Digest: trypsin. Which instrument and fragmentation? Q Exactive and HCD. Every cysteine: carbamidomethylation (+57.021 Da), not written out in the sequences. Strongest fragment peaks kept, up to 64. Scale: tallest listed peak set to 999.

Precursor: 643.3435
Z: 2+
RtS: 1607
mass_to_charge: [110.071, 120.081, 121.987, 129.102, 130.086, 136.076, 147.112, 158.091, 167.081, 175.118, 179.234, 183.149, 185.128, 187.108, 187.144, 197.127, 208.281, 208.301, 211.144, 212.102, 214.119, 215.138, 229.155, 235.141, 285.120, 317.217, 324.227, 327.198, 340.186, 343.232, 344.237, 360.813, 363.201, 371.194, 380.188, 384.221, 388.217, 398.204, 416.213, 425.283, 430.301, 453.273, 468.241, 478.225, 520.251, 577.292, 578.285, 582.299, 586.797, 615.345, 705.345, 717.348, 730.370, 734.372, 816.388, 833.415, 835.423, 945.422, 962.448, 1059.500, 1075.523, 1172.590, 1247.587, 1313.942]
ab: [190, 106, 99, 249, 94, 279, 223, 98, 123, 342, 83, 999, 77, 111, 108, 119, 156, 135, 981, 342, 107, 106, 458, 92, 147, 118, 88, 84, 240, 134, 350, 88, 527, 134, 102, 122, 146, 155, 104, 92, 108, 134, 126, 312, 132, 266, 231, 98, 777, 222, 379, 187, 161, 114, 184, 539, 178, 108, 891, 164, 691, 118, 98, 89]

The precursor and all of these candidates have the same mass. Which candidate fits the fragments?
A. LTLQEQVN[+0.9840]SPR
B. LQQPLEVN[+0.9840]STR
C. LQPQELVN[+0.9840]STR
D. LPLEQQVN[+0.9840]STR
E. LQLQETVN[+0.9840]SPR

Best fit: D

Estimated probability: 0.99
Fragment ions:
158.091,y1-NH3+
175.118,y1+
183.149,a2+
211.144,b2+
324.227,b3+
340.186,internal PLE
363.201,y3+
371.194,internal LEQ
453.273,b4+
468.241,internal PLEQ
478.225,y4+
577.292,y5+
578.285,y10-NH3++
586.797,y10++
705.345,y6+
816.388,y7-NH3+
833.415,y7+
945.422,y8-NH3+
962.448,y8+
1075.523,y9+
1172.590,y10+